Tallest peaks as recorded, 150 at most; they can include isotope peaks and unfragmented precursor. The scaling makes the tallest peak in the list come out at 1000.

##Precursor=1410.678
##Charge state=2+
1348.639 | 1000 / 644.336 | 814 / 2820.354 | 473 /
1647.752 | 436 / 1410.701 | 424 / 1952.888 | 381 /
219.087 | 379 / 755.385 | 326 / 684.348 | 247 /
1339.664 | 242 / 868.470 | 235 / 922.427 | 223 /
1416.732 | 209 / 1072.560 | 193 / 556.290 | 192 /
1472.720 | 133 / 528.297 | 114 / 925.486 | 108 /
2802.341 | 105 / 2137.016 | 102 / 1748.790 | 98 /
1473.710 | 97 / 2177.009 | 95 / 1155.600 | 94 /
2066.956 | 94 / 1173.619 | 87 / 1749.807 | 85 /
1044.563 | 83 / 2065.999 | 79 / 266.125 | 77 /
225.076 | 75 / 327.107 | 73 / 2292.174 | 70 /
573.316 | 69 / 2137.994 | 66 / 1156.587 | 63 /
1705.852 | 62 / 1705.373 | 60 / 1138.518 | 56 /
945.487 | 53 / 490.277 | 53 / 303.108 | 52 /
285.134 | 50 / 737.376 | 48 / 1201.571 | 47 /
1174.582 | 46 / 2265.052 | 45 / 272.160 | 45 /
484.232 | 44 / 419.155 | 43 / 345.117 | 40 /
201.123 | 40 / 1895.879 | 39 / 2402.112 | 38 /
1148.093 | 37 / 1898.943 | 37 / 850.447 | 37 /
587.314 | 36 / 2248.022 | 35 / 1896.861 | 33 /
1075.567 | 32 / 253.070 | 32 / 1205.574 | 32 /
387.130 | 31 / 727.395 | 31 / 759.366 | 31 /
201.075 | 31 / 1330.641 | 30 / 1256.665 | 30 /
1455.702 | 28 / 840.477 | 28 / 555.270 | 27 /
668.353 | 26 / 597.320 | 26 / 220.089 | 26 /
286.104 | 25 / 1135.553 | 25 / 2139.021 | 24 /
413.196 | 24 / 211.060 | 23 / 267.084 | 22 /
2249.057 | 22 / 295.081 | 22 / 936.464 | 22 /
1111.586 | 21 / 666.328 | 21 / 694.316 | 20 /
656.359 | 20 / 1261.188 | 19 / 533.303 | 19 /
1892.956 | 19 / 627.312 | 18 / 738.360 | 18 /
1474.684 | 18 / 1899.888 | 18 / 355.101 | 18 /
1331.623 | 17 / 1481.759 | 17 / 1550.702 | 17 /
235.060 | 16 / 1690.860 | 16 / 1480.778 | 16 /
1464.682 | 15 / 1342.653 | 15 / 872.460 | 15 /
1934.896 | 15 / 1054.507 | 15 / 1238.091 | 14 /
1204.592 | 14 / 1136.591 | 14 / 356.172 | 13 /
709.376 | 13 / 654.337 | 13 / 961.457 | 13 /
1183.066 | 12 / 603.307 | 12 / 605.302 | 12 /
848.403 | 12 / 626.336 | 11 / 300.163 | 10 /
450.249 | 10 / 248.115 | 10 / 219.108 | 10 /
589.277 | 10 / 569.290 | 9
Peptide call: SIAFHQALGFTPSDPITDYDGPSLDR (firm)
PTMs: none
Matched intensity: 65%
Cleavages seen: 16 of 25
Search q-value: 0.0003
Protein: Phosphinothricin N-acetyltransferase (bar, A0ABY3ZBT8)
Location: 288-313
Taxon: Streptomyces rimosus
Order not fixed by the main ion series: S1-I2, S13-D14, P15-D18, P22-R26
Ion assignments: 201.123 -> b2, 266.125 -> internal HQ, 272.160 -> b3, 285.134 -> internal FH, 356.172 -> internal AFH, 413.196 -> internal FHQ, 450.249 -> internal HQAL, 484.232 -> internal AFHQ, 528.297 -> a5, 556.290 -> b5, 587.314 -> y5, 627.312 -> y6-NH3, 644.336 -> y6, 684.348 -> b6, 727.395 -> a7, 737.376 -> b7-H2O, 738.360 -> b7-NH3, 755.385 -> b7, 759.366 -> y7, 840.477 -> a8, 868.470 -> b8, 922.427 -> y8, 925.486 -> b9, 1044.563 -> a10, 1072.560 -> b10, 1155.600 -> b11-H2O, 1156.587 -> b11-NH3, 1173.619 -> b11, 1201.571 -> y22++, 1330.641 -> y12-H2O, 1331.623 -> y12-NH3, 1348.639 -> y12, 1455.702 -> b14-NH3, 1472.720 -> b14, 1550.702 -> y14, 1647.752 -> y15, 1748.790 -> y16, 1749.807 -> y16 iso1, 1895.879 -> y17, 1898.943 -> b18, 1934.896 -> y18-H2O, 1952.888 -> y18, 2137.016 -> y20, 2177.009 -> b20, 2248.022 -> y21-NH3, 2265.052 -> y21, 2402.112 -> y22, 2820.354 -> precursor

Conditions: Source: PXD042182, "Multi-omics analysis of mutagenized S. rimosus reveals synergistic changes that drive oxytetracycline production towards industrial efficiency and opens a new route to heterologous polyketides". Organism of origin: Streptomyces rimosus subsp. rimosus. Recorded for this sample: material: cells. Protein digestion was performed with trypsin. What were the spectra measured on? Q Exactive HF. The peak lists were processed by MaxQuant, which moves fragments of known charge to their 1+ m/z.